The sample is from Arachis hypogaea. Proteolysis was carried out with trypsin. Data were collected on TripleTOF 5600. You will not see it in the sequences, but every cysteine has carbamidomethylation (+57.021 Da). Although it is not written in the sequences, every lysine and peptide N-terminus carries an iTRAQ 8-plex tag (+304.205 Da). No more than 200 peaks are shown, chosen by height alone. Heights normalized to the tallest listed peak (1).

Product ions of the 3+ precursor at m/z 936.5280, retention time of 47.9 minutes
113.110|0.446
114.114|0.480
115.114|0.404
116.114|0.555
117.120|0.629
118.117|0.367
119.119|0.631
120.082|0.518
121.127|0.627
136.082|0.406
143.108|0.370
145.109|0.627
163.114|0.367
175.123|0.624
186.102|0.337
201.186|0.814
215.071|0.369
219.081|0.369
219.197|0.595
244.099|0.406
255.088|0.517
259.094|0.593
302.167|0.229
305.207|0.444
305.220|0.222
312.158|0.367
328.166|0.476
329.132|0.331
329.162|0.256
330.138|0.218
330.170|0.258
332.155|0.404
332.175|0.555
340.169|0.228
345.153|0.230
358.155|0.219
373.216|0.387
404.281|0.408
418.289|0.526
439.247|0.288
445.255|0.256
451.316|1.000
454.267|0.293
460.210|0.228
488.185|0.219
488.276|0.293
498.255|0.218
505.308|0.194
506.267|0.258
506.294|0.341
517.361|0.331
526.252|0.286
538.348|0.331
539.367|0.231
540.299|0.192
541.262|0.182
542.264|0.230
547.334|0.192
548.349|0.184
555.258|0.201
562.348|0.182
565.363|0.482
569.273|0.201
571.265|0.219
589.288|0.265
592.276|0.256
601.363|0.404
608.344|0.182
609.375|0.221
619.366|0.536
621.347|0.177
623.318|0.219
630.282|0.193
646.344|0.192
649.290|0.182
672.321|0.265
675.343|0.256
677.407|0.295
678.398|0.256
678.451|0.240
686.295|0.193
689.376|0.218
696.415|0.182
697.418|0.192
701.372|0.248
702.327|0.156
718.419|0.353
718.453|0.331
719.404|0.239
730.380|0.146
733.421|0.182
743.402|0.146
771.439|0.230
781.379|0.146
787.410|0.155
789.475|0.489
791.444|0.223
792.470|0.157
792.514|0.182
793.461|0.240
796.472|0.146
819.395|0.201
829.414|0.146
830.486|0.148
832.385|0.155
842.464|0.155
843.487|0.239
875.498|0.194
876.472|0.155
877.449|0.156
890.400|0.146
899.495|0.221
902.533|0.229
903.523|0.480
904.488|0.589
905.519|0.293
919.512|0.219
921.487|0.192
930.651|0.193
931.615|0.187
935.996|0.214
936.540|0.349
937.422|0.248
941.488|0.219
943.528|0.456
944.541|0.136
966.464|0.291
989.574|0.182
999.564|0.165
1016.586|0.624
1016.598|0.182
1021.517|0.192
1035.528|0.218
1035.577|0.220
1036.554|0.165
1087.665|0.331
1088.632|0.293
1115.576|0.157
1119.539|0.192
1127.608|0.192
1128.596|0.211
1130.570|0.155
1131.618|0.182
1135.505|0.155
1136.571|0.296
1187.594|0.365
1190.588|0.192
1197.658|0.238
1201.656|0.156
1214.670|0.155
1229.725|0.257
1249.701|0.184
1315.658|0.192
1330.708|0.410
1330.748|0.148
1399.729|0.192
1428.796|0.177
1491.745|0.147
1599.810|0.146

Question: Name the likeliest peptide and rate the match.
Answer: NSIVANLANELDITNENINK - very strong

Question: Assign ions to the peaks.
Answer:
mz,ion
113.110,reporter
114.114,reporter
115.114,reporter
116.114,reporter
117.120,reporter
118.117,reporter
119.119,reporter
451.316,y1
488.276,b2-H2O
506.294,b2
565.363,y2
601.363,b3-H2O
619.366,b3
678.451,y3
718.453,b4
789.475,b5
903.523,b6
904.488,y5-NH3
999.564,b7-NH3
1016.586,b7
1035.577,y6
1036.554,y16-H2O++
1087.665,b8
1249.701,y8
1330.708,b10

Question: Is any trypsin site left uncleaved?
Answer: No missed cleavages.